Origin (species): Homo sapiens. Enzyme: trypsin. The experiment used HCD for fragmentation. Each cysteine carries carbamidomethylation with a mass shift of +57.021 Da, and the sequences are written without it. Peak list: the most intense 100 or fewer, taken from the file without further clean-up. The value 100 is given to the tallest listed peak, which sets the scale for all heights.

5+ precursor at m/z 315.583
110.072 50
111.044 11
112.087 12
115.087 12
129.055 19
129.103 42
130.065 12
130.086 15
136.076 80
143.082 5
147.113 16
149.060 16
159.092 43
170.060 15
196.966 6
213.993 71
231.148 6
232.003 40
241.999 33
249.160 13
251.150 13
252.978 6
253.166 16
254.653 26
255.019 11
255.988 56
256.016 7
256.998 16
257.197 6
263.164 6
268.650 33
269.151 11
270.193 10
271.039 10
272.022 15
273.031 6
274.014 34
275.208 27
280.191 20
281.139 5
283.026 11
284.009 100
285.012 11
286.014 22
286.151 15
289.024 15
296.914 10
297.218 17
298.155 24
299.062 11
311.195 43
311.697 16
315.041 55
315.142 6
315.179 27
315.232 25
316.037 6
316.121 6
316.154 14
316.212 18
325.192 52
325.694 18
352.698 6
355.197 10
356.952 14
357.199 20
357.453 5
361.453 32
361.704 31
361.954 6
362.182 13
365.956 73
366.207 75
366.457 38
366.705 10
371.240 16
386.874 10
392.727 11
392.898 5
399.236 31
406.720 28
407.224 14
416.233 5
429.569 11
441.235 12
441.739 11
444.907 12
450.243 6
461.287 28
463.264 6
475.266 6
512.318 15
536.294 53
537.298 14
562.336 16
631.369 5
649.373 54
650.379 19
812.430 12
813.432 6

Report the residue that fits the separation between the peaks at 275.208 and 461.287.
The difference is 186.079, which corresponds to tryptophan (W), residue mass 186.079.

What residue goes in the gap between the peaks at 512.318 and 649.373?
Gap 137.055: histidine (H), residue mass 137.059.

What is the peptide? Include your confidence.
1. LRELHLYSTWKK | almost certain

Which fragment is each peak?
110.072 = imm. H, 112.087 = imm. R-NH3, 129.103 = y1-H2O, 130.086 = y1-NH3, 136.076 = imm. Y, 147.113 = y1, 159.092 = imm. W, 231.148 = y3++, 253.166 = b2-NH3, 257.197 = y2-H2O, 270.193 = b2, 275.208 = y2, 325.192 = b5++, 325.694 = b5++ isotope, 371.240 = a3, 399.236 = b3, 406.720 = y6++, 407.224 = y6++ isotope, 416.233 = internal TWK, 461.287 = y3, 463.264 = b7++, 512.318 = b4, 536.294 = internal RELH, 537.298 = internal RELH isotope, 562.336 = y4, 631.369 = b5-H2O, 649.373 = b5, 650.379 = b5 isotope, 812.430 = y6, 813.432 = y6 isotope

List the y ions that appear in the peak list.
y1, y2, y3, y4 and y6.

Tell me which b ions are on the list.
b2, b3, b4, b5 and b7.

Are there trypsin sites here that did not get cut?
2 missed, following R2 and K11.

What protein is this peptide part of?
Protein FAM153A (FAM153A, Q9UHL3), residues 19 to 30 (shared; other genes: 1).